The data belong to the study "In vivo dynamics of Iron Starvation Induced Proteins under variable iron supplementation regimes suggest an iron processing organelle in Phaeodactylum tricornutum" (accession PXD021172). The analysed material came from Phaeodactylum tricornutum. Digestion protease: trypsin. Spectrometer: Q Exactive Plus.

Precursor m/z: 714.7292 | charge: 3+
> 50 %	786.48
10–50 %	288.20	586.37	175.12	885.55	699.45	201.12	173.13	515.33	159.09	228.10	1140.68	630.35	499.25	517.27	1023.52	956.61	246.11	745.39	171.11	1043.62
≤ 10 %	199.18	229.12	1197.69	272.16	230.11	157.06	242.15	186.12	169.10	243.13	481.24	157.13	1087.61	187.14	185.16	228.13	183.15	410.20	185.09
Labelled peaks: 157.06 [b2-H2O], 171.11 [LG internal], 173.13 [SL-CO internal], 175.12 [y1], 185.09 [PS internal], 201.12 [SL internal], 228.10 [b3-H2O], 228.13 [NL internal], 230.11 [SAA internal], 246.11 [b3], 272.16 [ASL internal], 288.20 [y2], 499.25 [b6-H2O], 515.33 [y4], 517.27 [b6], 586.37 [y5], 630.35 [b7], 699.45 [y6], 786.48 [y7], 885.55 [y8], 1043.62 [y10], 1140.68 [y11], 1197.69 [y12]
Top hit: SSAASLLGSGNGPSAVSLANLLR
Confidence: good, 90%
PTMs: none
Chemical formula: C90H156N28O32
Share of listed intensity explained: 76%
Bond coverage: 13 of 22
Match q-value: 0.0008
From protein: Uncharacterized protein (PHATRDRAFT_bd1686, B7S450)
Position in protein: 472-494
Observed mass: 2141.166 Da
Residues whose order the peaks leave open: S1-A3, A4-L6, G8-N11, S14-A15, N20-L21